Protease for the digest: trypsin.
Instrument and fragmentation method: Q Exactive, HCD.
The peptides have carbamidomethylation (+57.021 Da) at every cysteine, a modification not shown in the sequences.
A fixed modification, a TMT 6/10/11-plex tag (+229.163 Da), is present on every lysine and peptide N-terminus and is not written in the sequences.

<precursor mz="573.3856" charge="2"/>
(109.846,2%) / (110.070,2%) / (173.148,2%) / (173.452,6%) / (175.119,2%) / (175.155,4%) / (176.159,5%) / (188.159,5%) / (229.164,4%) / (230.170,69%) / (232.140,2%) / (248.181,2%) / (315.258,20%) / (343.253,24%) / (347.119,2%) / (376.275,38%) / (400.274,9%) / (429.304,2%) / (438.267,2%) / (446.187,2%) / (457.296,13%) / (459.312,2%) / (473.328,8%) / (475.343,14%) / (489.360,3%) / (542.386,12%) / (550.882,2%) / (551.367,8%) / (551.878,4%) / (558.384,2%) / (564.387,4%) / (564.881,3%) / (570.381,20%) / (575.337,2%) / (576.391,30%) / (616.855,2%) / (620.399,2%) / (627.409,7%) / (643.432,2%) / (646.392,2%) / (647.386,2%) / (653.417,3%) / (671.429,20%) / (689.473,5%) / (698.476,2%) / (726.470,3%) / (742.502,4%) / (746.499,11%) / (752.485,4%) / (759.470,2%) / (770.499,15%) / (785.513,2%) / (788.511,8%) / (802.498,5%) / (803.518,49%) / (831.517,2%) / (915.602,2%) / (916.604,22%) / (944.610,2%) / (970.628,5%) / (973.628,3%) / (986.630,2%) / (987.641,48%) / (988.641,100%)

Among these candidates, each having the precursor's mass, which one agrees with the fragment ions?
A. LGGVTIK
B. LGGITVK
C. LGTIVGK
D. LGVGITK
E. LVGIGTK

Answer: B

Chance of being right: 99%
Peaks accounted for: 230.170 (tag ion); 803.518 (y6); 376.275 (y1); 576.391 (y3); 343.253 (b1); 570.381 (b4); 315.258 (a1); 671.429 (b5); 770.499 (b6); 475.343 (y2); 457.296 (b3); 542.386 (a4); 746.499 (y5); 400.274 (b2); 689.473 (y4); 742.502 (a6); 564.387 (precursor-H2O^2); 752.485 (b6-H2O); 653.417 (b5-H2O); 643.432 (a5); 558.384 (y3-H2O); 785.513 (y6-H2O); 429.304 (a3)